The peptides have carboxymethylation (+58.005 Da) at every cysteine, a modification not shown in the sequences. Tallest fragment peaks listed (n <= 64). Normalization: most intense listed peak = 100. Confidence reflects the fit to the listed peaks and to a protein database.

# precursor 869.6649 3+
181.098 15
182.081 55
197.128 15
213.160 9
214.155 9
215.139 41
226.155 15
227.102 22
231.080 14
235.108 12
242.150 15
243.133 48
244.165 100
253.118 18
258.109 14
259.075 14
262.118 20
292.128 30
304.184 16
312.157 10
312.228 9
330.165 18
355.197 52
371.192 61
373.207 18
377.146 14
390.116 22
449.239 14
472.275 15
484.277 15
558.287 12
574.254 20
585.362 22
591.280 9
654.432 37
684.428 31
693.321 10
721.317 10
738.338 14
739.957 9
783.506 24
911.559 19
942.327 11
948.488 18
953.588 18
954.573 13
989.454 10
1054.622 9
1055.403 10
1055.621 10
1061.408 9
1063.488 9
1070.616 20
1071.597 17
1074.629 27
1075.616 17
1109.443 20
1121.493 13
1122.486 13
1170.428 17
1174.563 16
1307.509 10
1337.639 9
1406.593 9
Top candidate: MPCPPECPESLHDLMCQCWR (confidence 0.90)
Mods: only the fixed ones | Monoisotopic mass: 2605.9714 Da | Bond coverage: 5 of 19 | Order not shown by the fragments: M1-C3, P4-L11, M15-R20
What each peak is:
390.116	b3
942.327	y6
1055.403	y7
1109.443	y17^2
1170.428	y8
1307.509	y9

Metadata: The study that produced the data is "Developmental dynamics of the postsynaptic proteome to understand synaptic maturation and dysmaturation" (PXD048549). The study's record names Callithrix jacchus and Mus musculus. Experimental condition: health: normal; time: adult; extract: postsynaptic density fraction. The digestion used trypsin. Which instrument and fragmentation? Q Exactive HF-X and HCD.